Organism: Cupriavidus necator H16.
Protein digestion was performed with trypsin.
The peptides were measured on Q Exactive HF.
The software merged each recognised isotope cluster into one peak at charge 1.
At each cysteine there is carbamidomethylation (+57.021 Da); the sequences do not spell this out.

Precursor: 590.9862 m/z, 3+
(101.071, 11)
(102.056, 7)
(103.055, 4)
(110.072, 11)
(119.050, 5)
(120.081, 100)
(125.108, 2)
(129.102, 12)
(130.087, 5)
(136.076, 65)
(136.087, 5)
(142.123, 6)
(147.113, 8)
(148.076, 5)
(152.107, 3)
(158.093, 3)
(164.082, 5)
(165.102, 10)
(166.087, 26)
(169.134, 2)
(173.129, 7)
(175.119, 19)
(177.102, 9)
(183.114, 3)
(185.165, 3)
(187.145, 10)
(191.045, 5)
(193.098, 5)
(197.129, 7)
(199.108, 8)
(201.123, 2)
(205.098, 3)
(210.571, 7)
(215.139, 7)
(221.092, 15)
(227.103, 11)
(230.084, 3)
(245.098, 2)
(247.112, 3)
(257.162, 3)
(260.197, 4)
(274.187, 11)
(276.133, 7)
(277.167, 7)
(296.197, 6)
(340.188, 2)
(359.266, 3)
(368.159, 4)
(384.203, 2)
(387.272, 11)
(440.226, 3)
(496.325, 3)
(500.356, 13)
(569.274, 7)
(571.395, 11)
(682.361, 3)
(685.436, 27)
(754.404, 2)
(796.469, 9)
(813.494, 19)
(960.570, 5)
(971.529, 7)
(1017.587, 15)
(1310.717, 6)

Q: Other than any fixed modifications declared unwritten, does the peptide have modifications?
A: Yes, this peptide carries oxidation on M4.

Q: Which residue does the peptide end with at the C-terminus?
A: K, lysine.

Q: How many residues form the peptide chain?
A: 15 residues.

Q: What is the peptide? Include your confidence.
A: LTVM(+15.99)PEIAEQFHVLK
Confidence: very strong

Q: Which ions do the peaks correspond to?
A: Imm-Q (101.071); Imm-E (102.056); Imm-H (110.072); Imm-F (120.081); y1-18 (129.102); y1-17 (130.087); y1 (147.113); a2 (187.145); b2-18 (197.129); b2 (215.139); y2 (260.197); b3-18 (296.197); internal-PEI (340.188); y3 (359.266); internal-FHV (384.203); y4 (496.325); y8 (971.529); y11 (1310.717)

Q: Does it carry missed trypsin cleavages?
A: Missed sites: 0.

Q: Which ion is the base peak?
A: m/z: 120.081 | Ion: Imm-F | Description: the immonium ion of phenylalanine